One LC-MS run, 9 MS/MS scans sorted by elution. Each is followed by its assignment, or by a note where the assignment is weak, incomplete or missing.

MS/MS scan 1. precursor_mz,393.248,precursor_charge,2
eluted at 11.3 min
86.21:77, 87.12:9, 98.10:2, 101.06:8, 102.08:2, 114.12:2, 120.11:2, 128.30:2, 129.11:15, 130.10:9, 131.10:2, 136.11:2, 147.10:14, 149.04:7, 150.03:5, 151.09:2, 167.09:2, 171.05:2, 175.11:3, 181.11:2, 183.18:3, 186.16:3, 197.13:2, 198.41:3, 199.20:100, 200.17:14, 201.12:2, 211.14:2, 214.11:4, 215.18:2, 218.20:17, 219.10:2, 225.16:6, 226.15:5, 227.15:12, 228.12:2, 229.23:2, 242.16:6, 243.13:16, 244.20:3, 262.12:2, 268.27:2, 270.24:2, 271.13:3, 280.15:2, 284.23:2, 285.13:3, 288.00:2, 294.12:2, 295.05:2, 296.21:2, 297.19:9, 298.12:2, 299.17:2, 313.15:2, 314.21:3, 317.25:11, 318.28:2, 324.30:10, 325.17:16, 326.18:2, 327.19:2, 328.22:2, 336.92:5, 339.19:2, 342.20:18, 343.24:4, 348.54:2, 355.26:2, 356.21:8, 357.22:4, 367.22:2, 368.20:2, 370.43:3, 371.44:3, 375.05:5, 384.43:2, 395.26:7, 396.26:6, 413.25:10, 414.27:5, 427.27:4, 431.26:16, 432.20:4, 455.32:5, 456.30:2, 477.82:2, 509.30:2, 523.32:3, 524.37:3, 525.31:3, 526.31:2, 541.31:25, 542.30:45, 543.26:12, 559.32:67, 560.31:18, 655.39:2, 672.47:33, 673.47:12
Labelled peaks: 129.11 (y1-H2O), 147.10 (y1), 199.20 (a2), 218.20 (y2), 227.15 (b2), 317.25 (y3), 413.25 (y4-H2O), 431.26 (y4), 432.20 (y4 isotope), 541.31 (y5-H2O), 542.30 (y5-NH3), 543.26 (y5-NH3 isotope), 559.32 (y5), 560.31 (y5 isotope), 672.47 (y6), 673.47 (y6 isotope)
Proposed peptides:
1) LIQNVAK	good, 95%

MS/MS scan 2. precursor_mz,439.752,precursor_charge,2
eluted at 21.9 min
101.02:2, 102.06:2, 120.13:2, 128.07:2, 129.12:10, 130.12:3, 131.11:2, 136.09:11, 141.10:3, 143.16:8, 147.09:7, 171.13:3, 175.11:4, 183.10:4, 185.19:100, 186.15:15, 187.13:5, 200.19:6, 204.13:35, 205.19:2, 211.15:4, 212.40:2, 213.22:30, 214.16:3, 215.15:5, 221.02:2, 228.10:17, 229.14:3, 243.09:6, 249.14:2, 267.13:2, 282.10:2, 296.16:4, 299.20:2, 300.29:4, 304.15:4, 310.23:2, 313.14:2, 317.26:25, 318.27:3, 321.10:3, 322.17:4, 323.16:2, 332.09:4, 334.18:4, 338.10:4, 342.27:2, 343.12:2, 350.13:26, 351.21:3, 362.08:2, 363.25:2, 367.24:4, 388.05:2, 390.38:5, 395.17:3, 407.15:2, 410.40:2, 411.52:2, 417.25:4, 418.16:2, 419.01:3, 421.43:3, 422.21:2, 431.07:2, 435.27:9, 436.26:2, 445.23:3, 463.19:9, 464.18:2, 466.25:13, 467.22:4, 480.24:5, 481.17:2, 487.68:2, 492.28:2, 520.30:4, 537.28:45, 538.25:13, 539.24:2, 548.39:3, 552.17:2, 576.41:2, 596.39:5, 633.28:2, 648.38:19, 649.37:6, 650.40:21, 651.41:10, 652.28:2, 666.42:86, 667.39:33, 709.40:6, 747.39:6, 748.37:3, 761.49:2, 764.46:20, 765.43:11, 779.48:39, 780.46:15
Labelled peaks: 129.12 (y1-H2O), 136.09 (imm. Y), 147.09 (y1), 185.19 (a2), 204.13 (y2), 213.22 (b2), 317.26 (y3), 342.27 (b3), 480.24 (y4), 481.17 (y4 isotope), 520.30 (y5-NH3), 537.28 (y5), 538.25 (y5 isotope), 648.38 (y6-H2O), 666.42 (y6), 667.39 (y6 isotope), 761.49 (y7-H2O), 779.48 (y7), 780.46 (y7 isotope)
Proposed peptides:
1) VLEGYIGK	firm, 99%

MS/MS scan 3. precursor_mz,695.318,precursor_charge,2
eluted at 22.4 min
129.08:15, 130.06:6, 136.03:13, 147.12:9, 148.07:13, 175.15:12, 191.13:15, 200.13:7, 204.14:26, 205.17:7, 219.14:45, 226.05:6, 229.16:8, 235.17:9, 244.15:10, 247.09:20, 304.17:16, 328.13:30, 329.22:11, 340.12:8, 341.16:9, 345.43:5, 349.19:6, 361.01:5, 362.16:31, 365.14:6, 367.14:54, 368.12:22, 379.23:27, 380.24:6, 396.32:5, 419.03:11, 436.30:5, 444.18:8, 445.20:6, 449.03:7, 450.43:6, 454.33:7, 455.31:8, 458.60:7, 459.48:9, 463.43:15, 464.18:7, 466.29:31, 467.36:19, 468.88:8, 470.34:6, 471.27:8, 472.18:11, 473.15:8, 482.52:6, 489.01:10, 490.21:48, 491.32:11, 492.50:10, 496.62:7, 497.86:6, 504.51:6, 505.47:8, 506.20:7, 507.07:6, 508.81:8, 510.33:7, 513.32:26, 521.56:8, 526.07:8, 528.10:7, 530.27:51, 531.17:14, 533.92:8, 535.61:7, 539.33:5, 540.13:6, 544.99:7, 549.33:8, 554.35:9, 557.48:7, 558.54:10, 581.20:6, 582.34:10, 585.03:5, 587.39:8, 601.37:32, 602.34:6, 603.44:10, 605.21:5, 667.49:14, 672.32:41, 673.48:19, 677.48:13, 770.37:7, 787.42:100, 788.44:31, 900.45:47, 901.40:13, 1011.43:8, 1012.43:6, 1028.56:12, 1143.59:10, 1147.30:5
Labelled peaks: nothing assigned
Proposed peptides: no confident match

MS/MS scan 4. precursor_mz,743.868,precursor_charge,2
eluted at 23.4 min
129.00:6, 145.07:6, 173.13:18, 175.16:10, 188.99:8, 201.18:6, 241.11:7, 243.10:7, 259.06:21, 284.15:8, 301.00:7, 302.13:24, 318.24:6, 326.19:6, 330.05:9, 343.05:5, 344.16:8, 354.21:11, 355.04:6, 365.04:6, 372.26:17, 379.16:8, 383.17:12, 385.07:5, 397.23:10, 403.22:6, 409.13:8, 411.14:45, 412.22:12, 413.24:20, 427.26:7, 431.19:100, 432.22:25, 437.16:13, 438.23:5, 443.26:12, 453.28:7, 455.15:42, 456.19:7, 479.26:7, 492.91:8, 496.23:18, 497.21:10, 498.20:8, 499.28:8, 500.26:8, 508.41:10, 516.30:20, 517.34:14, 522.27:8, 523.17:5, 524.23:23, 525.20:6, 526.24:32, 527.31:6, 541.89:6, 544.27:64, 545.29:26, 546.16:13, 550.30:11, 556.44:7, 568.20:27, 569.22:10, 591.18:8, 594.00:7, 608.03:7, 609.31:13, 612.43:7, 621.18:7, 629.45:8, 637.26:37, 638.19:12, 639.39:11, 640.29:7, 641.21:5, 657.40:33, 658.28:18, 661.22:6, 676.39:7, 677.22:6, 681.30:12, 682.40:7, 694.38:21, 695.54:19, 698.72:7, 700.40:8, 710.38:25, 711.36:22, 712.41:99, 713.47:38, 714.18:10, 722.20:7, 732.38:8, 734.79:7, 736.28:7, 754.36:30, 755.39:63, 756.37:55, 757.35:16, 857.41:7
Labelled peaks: nothing assigned
Proposed peptides: no reliable match

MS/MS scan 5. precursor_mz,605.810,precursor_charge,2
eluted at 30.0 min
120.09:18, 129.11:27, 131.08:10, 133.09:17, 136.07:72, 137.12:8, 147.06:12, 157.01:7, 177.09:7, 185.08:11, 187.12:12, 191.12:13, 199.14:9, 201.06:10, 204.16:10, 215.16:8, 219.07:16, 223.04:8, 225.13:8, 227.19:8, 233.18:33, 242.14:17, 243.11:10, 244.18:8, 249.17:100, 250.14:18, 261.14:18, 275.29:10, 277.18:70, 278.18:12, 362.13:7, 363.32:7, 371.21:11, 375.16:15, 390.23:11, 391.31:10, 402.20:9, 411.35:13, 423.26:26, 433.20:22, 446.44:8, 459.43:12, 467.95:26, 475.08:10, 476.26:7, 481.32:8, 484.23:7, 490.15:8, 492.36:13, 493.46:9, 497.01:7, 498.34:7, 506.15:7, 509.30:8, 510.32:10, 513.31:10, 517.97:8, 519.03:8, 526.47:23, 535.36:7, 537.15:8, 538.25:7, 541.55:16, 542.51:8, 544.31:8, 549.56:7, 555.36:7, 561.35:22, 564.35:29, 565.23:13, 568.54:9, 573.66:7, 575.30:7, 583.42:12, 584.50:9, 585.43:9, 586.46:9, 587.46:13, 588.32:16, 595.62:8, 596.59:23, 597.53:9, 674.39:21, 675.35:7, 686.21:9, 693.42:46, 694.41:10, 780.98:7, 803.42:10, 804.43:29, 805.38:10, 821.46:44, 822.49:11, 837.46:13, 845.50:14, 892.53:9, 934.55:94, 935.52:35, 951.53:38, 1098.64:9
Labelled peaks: 147.06 (y1), 187.12 (y2-NH3), 204.16 (y2), 249.17 (a2), 275.29 (y3), 277.18 (b2), 390.23 (b3), 411.35 (y8^2), 433.20 (y5), 467.95 (y9^2), 564.35 (y6), 565.23 (y6 isotope), 693.42 (y7), 694.41 (y7 isotope), 803.42 (y8-H2O), 804.43 (y8-NH3), 805.38 (y8-NH3 isotope), 821.46 (y8), 822.49 (y8 isotope), 934.55 (y9), 935.52 (y9 isotope)
Proposed peptides:
1) YLLQEMGTAGK	firm, 98%

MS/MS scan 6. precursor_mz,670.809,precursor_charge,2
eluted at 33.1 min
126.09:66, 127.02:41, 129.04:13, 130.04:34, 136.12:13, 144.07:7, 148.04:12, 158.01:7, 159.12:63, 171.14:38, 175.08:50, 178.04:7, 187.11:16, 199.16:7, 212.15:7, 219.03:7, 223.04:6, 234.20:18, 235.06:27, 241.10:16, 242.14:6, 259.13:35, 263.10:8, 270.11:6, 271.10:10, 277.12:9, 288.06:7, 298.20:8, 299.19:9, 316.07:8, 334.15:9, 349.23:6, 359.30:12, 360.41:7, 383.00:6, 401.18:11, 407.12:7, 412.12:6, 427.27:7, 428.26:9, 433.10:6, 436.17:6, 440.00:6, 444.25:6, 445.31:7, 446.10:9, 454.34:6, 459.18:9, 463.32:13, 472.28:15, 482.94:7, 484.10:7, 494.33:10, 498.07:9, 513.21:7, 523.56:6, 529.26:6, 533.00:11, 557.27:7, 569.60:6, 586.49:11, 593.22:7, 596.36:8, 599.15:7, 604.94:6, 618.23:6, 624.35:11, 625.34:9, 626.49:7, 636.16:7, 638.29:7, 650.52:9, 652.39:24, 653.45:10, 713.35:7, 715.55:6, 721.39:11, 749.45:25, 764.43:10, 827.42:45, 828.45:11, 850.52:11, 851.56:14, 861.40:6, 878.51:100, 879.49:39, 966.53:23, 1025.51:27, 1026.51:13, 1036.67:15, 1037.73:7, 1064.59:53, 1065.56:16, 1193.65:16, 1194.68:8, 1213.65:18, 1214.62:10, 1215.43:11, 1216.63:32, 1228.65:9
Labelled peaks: 136.12 (imm. Y), 148.04 (y1), 159.12 (imm. W), 241.10 (b2-NH3), 259.13 (y2-H2O), 277.12 (y2), 359.30 (b3), 445.31 (y3-H2O), 454.34 (b4-H2O), 463.32 (y3), 472.28 (b4), 529.26 (b5), 533.00 (b9^2), 586.49 (b6), 749.45 (b7), 850.52 (a8), 861.40 (b8-NH3), 878.51 (b8), 879.49 (b8 isotope), 1064.59 (b9), 1065.56 (b9 isotope), 1193.65 (b10), 1194.68 (b10 isotope)
Proposed peptides:
1) RTTIGGYEWEE	firm, 98%

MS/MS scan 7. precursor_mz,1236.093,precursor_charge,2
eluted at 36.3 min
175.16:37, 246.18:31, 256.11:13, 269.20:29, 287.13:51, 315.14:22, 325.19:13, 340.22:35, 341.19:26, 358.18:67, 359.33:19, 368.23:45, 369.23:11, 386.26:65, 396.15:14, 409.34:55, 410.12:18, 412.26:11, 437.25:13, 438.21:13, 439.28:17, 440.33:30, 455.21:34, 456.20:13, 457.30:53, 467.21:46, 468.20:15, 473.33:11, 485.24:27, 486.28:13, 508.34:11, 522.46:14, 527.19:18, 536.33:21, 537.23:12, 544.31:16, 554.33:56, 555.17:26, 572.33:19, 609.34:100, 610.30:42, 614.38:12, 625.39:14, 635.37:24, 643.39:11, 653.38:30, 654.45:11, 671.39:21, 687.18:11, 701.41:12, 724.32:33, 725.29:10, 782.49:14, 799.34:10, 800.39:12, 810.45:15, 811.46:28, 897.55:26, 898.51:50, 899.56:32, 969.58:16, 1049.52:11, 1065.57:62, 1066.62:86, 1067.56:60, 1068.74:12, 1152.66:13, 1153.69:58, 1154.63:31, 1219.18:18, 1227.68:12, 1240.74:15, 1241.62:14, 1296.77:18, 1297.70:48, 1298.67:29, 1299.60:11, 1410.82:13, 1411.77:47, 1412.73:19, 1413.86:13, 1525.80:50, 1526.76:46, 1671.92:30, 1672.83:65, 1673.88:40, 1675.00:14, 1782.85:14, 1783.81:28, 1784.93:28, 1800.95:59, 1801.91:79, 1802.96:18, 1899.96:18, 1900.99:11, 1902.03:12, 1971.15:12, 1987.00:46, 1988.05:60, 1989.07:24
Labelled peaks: nothing assigned
Proposed peptides: no confident match

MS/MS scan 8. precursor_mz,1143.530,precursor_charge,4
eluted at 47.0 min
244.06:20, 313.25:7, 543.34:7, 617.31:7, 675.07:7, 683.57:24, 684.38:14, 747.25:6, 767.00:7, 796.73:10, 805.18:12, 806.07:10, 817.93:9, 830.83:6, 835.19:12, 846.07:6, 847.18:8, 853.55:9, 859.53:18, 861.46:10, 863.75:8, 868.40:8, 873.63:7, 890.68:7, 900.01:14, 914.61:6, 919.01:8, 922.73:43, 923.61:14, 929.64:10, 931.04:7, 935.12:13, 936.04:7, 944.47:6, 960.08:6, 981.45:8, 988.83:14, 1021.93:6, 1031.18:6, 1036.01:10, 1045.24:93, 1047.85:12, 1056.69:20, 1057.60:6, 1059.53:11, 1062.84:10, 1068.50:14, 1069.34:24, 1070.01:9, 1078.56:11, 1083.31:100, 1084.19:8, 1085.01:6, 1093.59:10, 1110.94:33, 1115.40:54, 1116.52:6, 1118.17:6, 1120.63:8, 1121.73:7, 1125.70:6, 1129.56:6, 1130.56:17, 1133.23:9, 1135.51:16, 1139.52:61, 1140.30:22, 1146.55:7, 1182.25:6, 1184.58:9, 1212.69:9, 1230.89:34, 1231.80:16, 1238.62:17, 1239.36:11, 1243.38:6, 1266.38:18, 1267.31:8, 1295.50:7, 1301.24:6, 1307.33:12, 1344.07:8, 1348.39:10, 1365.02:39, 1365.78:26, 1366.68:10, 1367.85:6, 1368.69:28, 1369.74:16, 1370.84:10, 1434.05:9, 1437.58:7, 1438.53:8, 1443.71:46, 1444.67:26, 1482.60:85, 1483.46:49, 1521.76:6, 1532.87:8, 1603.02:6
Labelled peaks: nothing assigned
Proposed peptides: not identified

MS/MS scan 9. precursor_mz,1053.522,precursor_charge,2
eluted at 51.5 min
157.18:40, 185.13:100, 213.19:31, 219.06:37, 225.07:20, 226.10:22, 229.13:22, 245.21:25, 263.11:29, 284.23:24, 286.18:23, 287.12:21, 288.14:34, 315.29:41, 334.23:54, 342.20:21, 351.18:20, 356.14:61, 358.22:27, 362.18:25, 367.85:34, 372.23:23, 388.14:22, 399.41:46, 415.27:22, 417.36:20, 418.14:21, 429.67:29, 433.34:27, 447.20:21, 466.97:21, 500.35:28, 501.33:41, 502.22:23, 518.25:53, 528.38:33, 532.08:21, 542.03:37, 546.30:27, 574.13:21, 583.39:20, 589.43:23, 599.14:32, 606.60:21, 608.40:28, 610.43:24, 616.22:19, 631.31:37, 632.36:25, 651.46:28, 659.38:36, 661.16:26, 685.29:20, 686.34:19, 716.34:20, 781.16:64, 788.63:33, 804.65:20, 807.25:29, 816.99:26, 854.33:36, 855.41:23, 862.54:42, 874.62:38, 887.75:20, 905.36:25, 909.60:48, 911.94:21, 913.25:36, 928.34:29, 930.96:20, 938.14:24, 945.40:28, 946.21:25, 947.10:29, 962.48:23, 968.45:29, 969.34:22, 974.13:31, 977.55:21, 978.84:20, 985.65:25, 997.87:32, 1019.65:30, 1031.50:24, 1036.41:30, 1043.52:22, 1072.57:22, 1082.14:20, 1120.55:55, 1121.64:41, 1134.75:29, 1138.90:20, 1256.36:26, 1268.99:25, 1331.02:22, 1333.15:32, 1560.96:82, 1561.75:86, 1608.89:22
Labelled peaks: 157.18 (a2), 185.13 (b2), 284.23 (b3), 372.23 (y3-H2O), 518.25 (y4), 528.38 (b5-H2O), 546.30 (b5), 610.43 (y10^2), 631.31 (y5), 781.16 (y13^2), 854.33 (y14^2), 874.62 (y7), 911.94 (y15^2), 968.45 (b9-H2O), 969.34 (b9-H2O isotope), 1120.55 (y9), 1121.64 (y9 isotope)
Proposed peptides:
1) ALVDFPDEVFVNEIQNEK	good, 95%

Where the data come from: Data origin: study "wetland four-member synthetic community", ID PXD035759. Sample details: organism: Ruminiclostridium cellulolyticum + Desulfovibrio vulgaris + Methanospirillum hungatei + Methanosaeta concilii; strain: H10 + Hildenborough + JF-1 + GP6; material: cells (quad-culture cell pellet); medium: modified VM medium with 10 g/L cellulose. Proteins were subjected to digestion with trypsin. The instrument was LTQ Orbitrap Elite, and the fragmentation method was HCD. Fragment tolerance: 0.5 m/z.